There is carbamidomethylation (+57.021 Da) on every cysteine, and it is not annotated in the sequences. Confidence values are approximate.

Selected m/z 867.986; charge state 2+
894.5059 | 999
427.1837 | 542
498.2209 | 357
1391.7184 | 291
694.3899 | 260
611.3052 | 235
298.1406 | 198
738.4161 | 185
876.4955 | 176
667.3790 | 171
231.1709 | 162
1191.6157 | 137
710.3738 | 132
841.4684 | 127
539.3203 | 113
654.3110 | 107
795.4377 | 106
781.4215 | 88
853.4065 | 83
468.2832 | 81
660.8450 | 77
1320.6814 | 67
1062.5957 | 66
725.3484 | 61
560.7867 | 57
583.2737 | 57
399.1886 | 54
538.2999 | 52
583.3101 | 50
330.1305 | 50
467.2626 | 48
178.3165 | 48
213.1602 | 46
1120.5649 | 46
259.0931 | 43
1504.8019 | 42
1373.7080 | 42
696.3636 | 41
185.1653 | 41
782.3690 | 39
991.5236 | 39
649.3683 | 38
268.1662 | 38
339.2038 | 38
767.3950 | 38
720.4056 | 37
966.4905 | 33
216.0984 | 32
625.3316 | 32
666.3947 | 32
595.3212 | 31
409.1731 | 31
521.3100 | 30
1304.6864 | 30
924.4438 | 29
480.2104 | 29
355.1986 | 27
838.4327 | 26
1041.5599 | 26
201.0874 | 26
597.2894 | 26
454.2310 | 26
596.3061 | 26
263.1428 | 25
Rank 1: LSPGLAGAAGVPAEEAIVL
Posterior probability: 0.99
Modifications: none | Elemental formula: C78H131N19O25 | Calculated mass: 1733.9564 Da | Explained intensity: 69% | Backbone bonds with an ion: 11 of 18 | Protein match: FRAS1-related extracellular matrix protein 2 (FREM2, Q5SZK8) | Protein's organism: Homo sapiens | Neutral mass: 1733.957 Da | Order not shown by the fragments: L1-G4, G7-A8, P12-A13, V18-L19
What each peak is:
894.51	b11
427.18	internal-PAEE
498.22	internal-PAEEA
1391.72	b16
611.31	internal-PAEEAI
298.14	internal-PAE
738.42	b9
876.50	b11-H2O
667.38	b8
231.17	y2
841.47	y8
539.32	b6
795.44	b10
468.28	b5
1320.68	b15
1062.60	b13
330.13	internal-AEE
467.26	internal-PGLAGA
213.16	y2-H2O
259.09	internal-EE
1504.80	b17
1373.71	b16-H2O
649.37	b8-H2O
268.17	internal-PGL
339.20	internal-PGLA
720.41	b9-H2O
521.31	b6-H2O
355.20	b4
201.09	internal-AE

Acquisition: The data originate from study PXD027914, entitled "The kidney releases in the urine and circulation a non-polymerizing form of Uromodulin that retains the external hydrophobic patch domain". The sample under study is from Homo sapiens. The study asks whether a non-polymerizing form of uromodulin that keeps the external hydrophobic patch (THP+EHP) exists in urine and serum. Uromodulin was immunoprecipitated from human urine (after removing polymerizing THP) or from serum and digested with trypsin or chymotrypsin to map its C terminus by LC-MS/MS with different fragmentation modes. Conditions of this sample: method: Orbitrap Fusion Lumos, chymotrypsin digest, EThcD. Digestion protease: chymotrypsin. Note that fragmentation was by HCD.